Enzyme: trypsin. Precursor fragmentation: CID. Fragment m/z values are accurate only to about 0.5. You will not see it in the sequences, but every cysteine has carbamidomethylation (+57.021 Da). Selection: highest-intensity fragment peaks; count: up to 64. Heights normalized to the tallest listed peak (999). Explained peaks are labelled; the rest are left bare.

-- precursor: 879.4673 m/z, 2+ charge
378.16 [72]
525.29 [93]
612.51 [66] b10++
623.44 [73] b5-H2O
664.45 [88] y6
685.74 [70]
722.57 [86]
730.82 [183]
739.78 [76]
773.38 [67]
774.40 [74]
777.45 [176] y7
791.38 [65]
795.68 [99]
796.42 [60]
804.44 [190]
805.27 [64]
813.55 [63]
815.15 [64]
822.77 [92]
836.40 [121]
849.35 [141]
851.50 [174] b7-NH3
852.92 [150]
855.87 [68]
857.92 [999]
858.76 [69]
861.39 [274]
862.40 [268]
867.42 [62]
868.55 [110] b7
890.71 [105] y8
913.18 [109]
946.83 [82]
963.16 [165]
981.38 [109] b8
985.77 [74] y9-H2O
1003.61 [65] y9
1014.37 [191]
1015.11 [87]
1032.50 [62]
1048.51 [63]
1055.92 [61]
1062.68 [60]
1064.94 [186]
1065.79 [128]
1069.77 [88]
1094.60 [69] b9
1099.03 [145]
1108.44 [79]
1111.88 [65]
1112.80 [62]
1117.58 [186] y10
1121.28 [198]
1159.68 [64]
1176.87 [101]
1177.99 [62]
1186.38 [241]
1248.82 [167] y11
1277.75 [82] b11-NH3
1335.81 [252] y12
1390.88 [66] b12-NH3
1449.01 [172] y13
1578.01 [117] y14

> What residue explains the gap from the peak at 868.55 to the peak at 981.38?
Gap 112.83: leucine or isoleucine (L/I), residue mass 113.08.

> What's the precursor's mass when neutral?
The m/z less the proton mass (1.00728), all multiplied by 2, is 1756.920 Da.

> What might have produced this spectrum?
[+43.0058]-HELSMNLLLEALFGK
ID confidence: 0.90

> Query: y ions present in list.
y6, y7, y8, y9, y10, y11, y12, y13 and y14.

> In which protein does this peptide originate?
Uncharacterized zinc protease YmfH (ymfH, O31766), residues 279 to 293.

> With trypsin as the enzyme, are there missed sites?
None were missed.